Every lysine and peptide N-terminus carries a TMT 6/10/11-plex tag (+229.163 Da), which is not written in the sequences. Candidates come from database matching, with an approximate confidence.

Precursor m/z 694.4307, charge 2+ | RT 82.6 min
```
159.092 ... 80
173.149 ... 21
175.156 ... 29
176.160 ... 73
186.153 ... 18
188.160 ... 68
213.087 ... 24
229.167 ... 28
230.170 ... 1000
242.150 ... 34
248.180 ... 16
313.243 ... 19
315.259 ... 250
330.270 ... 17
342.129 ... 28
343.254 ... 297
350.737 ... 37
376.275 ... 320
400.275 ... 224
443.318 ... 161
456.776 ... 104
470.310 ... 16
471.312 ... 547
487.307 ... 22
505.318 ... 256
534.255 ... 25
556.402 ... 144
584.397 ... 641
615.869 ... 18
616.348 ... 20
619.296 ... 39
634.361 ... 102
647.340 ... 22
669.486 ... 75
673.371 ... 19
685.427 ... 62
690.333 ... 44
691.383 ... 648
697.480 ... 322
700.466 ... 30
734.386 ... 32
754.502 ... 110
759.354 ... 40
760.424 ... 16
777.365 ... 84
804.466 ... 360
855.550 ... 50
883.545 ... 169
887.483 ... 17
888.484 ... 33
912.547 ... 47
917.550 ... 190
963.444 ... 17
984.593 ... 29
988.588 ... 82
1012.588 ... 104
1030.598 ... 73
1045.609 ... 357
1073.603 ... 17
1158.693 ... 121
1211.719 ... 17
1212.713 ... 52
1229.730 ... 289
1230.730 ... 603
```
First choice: LGALIGEEK
Est. probability: 0.99
Calculated mass: 1386.8488 Da
Mass error: -1.4 ppm
Protein match: General odorant-binding protein 56a (Obp56a, Q9V8Y2)
Residues: 93-101
Residues whose order the peaks leave open: none
Fragment matches:
230.170,intact tag
691.383,y4
584.397,b4
471.312,b3
804.466,y5
1045.609,y8
697.480,b5
376.275,y1
343.254,b1
505.318,y2
315.259,a1
400.275,b2
917.550,y6
883.545,b7
443.318,a3
556.402,a4
754.502,b6
1012.588,b8
634.361,y3
988.588,y7
669.486,a5
685.427,precursor-H2O^2+
855.550,a7
242.150,GAL internal
984.593,a8
487.307,y2-H2O
616.348,y3-H2O
673.371,y4-H2O

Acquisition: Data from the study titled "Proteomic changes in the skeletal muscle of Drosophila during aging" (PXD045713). The sample material stems from Drosophila melanogaster. Conditions of this sample: run type: fraction series; strain: w1118; material: thorax (skeletal muscle), male; mixed conditions: age 1 week and 8 weeks; fraction: 3. The peptides result from digestion with trypsin. MS2 spectra: HCD, acquired on Orbitrap Fusion.